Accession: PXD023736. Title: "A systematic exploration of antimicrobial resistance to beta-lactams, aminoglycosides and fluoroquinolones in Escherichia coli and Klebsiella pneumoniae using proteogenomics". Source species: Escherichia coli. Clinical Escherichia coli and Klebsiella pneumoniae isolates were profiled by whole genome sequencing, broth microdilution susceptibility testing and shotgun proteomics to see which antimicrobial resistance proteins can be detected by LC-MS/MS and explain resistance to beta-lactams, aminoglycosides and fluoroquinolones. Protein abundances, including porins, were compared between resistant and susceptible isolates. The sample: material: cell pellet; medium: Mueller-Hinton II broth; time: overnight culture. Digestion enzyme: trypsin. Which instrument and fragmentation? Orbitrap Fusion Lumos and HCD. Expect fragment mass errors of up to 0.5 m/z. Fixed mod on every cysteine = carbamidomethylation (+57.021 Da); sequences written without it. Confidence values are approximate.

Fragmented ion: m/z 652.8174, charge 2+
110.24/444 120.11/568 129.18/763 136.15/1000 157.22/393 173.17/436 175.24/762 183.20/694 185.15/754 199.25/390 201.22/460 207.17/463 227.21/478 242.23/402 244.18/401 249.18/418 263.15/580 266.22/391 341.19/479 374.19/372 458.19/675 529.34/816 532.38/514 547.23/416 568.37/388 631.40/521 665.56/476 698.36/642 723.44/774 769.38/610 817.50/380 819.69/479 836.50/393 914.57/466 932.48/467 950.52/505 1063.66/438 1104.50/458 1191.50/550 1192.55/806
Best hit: ISGDYAYGW[Trp->Kynurenin]LR
Confidence in the match: highly likely, 85%
PTMs: oxidation to kynurenine on W9
Monoisotopic mass: 1303.6197 Da
Precursor error: +0.4 ppm
Explained intensity: 28%
Bond coverage: 6 of 10
Protein match: Peptide chain release factor 2 (prfB, P66024)
Organism: Escherichia coli
Peaks accounted for: imm. Y 136.15 | y1 175.24 | b2-H2O 183.20 | y5 698.36 | y6 769.38 | y10 1191.50 | y7 932.48 | b2 201.22 | y9 1104.50 | a2 173.17